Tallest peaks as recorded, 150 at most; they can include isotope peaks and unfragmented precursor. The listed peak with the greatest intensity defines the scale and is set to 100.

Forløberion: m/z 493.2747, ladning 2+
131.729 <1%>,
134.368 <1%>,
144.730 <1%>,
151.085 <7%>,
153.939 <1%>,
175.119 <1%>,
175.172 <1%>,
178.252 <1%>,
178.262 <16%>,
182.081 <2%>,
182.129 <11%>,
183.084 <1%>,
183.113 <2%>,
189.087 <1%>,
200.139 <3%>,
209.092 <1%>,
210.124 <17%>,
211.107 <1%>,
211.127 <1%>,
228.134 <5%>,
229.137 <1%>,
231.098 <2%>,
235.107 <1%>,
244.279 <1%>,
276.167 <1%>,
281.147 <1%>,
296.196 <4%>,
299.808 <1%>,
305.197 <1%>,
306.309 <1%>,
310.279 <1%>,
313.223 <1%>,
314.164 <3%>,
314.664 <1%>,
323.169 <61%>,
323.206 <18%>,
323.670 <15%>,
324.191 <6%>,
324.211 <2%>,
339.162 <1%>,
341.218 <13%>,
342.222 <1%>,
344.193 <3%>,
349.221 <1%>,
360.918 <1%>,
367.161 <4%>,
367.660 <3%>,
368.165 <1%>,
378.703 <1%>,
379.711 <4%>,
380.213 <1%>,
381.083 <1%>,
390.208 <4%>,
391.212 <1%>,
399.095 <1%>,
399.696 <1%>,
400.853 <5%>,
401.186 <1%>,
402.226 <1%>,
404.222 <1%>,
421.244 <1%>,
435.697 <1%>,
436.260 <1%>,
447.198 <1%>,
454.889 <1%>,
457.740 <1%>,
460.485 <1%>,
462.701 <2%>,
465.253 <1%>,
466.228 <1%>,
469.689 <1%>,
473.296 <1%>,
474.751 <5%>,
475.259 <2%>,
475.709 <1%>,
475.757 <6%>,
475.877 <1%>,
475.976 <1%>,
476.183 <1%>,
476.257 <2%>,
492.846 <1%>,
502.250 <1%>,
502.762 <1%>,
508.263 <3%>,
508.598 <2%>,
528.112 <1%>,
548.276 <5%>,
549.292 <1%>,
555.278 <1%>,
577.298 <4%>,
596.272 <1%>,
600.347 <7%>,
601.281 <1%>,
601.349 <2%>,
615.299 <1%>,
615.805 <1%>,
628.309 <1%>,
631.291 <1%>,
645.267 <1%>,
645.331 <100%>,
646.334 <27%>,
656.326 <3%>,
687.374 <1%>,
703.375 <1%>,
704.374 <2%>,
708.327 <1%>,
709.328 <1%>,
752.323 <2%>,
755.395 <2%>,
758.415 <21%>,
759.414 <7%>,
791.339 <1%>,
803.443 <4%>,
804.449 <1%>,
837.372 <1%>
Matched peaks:
* 175.119 = y1 +R
* 276.167 = y2 +T
* 404.222 = y3 +Q
* 548.276 = y5 +GS
* 645.331 = y6 +P
* 323.169 = y6(2+)
* 758.415 = y7 +I
* 379.711 = y7(2+)
* 228.134 = b2 +QV
* 341.218 = b3 +I
* 628.309 = y6-NH3
* 314.164 = y6-H2O(2+)
* 210.124 = b2-H2O
* 211.107 = b2-NH3
* 323.206 = b3-H2O
* 324.191 = b3-NH3
* 421.244 = b4-NH3
* 200.139 = a2
* 313.223 = a3
* 211.127 = b2-H2O iso1
* 229.137 = b2 iso1
* 314.664 = y6-H2O(2+) iso1
* 323.670 = y6(2+) iso1
* 324.211 = b3-H2O iso1
* 342.222 = b3 iso1
* 380.213 = y7(2+) iso1
* 646.334 = y6 iso1
* 759.414 = y7 iso1
Peptide: QVIPGSQTR (75%); else NLLPQSTGR (20%)
Measured neutral mass: 984.535 Da

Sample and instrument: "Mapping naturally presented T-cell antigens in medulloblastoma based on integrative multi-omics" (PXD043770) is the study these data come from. Sample source (organism): Homo sapiens. Sample details: material: brain tumor tissue; clinical group: medulloblastoma; extract: HLA class I immunoprecipitation (W6/32). These peptides were analyzed without prior protease digestion. Acquisition: CID on Orbitrap Fusion Lumos.